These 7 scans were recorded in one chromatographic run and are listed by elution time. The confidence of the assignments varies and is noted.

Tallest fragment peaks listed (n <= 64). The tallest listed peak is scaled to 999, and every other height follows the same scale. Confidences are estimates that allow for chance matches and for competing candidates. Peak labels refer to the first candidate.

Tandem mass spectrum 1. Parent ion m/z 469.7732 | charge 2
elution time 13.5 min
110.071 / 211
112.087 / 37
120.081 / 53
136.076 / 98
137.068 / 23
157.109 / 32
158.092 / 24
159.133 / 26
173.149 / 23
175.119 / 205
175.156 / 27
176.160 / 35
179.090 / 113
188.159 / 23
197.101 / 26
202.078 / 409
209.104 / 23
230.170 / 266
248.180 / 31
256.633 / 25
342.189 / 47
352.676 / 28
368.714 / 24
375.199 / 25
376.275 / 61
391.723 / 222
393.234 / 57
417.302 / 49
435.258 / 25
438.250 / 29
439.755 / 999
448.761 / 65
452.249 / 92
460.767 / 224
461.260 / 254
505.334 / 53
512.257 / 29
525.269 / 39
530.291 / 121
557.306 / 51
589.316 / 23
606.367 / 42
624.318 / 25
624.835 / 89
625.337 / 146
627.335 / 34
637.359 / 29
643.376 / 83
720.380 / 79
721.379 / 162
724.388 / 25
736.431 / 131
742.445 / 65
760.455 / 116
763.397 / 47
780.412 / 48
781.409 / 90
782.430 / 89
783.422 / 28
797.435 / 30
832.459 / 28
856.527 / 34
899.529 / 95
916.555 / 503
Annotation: none
Proposed sequence: no reliable match

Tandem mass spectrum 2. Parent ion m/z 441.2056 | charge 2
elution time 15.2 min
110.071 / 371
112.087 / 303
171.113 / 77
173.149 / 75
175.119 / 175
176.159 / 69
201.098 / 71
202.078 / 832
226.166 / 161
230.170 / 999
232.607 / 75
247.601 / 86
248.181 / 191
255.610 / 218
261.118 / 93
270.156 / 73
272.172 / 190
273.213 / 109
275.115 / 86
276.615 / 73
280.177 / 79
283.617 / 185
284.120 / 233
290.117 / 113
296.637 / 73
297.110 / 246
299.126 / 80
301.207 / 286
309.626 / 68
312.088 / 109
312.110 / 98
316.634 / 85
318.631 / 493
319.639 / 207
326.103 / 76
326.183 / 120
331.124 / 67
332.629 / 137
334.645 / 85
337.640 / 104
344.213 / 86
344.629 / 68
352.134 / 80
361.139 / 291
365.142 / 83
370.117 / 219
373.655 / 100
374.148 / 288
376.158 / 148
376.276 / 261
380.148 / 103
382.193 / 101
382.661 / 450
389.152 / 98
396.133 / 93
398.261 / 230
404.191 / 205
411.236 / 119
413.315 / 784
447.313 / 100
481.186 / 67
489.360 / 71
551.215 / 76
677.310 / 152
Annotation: none
Proposed sequence: unknown

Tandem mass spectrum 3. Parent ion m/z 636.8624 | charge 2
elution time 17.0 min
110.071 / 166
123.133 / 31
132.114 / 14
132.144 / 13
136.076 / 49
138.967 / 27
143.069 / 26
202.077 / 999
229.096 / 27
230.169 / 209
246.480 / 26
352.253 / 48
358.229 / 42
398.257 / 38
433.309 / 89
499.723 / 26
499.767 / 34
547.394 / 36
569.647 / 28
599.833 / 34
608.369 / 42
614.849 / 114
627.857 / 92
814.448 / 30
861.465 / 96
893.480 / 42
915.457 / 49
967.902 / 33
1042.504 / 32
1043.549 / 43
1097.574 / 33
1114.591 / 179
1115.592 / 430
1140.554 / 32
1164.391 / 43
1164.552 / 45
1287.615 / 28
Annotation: none
Proposed sequence: no reliable match

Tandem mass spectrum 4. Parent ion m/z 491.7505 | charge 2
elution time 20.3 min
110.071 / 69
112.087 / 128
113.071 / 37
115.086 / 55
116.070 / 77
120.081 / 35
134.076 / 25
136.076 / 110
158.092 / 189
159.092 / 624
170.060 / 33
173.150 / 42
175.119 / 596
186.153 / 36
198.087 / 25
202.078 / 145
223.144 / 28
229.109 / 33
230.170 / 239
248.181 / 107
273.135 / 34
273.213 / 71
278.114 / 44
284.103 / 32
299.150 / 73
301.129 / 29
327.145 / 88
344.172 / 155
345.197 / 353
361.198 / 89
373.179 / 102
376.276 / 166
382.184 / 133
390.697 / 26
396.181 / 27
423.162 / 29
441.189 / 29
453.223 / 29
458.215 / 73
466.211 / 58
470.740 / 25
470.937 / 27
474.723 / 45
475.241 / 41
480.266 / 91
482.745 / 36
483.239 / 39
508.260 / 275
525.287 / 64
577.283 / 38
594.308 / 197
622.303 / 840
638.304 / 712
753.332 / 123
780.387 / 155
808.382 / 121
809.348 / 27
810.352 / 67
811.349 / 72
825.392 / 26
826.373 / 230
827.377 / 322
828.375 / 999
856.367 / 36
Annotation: none
Proposed sequence: no reliable match

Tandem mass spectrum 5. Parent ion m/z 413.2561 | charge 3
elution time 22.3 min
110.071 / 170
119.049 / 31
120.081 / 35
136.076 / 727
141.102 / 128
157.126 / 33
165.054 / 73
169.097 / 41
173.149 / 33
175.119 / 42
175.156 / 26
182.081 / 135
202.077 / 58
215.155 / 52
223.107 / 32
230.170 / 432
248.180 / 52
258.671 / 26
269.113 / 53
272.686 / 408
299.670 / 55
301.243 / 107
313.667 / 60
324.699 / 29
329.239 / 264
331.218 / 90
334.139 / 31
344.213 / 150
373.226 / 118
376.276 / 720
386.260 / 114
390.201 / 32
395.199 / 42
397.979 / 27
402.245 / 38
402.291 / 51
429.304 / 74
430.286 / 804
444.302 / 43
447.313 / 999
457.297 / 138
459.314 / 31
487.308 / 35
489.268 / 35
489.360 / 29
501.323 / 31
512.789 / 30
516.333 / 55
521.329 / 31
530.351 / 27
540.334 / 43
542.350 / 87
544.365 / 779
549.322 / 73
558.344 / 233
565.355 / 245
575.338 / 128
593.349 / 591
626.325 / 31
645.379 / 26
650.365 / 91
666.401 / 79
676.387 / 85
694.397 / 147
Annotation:
376.276,y1
447.313,y2
544.365,y3
272.686,y3++
329.239,b1
430.286,b2
593.349,b3
694.397,b4
429.304,y2-H2O
575.338,b3-H2O
676.387,b4-H2O
301.243,a1
402.291,a2
565.355,a3
666.401,a4
141.102,internal-PA-CO
169.097,internal-PA
136.076,immonium Y
230.170,intact tag
Proposed sequence: [TMT6plex]-VTYTPAK[TMT6plex] (0.85)
Elemental formula: C52[13C]8H98N10[15N]2O15 | Matched intensity: 72% | Bond coverage: 6 of 6

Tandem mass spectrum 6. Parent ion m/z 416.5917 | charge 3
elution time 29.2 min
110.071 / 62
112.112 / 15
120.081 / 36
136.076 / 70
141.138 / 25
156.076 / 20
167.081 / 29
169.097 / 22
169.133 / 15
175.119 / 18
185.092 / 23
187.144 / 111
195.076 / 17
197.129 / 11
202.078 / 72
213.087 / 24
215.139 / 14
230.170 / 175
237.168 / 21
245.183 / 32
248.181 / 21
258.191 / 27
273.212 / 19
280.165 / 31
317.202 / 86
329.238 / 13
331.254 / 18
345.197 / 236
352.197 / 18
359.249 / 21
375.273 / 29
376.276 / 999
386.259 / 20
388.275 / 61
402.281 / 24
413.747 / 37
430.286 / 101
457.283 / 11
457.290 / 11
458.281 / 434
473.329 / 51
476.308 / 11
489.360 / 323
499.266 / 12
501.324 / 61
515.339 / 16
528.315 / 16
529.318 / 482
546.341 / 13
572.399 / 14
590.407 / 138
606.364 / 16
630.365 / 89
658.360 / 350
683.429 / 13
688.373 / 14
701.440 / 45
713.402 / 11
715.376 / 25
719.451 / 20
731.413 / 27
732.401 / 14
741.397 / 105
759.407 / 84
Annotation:
376.276,y1
489.360,y2
245.183,y2++
590.407,y3
719.451,y4
345.197,b1
458.281,b2
529.318,b3
658.360,b4
759.407,b5
359.249,y1-NH3
572.399,y3-H2O
701.440,y4-H2O
741.397,b5-H2O
317.202,a1
430.286,a2
501.324,a3
630.365,a4
731.413,a5
187.144,internal-TL-CO
197.129,internal-TL-H2O
215.139,internal-TL
230.170,intact tag
Proposed sequence: [TMT6plex]-DLAETLK[TMT6plex] (0.90)
Elemental formula: C50[13C]8H100N10[15N]2O17 | Matched intensity: 80% | Bond coverage: 6 of 6

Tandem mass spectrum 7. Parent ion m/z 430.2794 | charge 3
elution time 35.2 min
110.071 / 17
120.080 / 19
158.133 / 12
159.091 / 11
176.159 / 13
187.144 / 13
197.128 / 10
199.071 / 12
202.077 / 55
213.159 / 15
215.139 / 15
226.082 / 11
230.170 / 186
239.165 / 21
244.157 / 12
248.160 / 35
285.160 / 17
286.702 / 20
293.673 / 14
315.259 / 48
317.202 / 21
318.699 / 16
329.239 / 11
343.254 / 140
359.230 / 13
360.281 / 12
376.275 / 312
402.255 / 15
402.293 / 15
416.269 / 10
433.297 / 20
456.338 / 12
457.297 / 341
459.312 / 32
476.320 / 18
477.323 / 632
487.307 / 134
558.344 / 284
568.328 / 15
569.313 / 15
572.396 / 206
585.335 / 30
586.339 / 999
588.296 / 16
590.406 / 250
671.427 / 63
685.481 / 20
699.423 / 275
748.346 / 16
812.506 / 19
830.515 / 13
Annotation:
376.275,y1
477.323,y2
239.165,y2++
590.406,y3
457.297,b2
586.339,b3
699.423,b4
812.506,b5
459.312,y2-H2O
572.396,y3-H2O
286.702,y3-H2O++
685.481,y4-H2O
568.328,b3-H2O
569.313,b3-NH3
558.344,a3
671.427,a4
187.144,internal-LT-CO
197.128,internal-LT-H2O
215.139,internal-LT
230.170,intact tag
Proposed sequence: [TMT6plex]-NLELLTK[TMT6plex] (0.40); alternatively [TMT6plex]-NLEILTK[TMT6plex] (0.40)
Mass alone cannot separate the I and L versions.

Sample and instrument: Source organism: Chryseobacterium sp. P567. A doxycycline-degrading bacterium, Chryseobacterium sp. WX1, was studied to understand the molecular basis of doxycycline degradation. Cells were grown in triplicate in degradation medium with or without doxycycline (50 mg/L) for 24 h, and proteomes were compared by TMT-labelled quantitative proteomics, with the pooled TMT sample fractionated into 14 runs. Sample details: strain: WX1; material: cells; time: 24 h; medium: doxycycline degradation medium. The protein sample was treated with trypsin for digestion. Spectra from Orbitrap Exploris 480, fragmentation method HCD.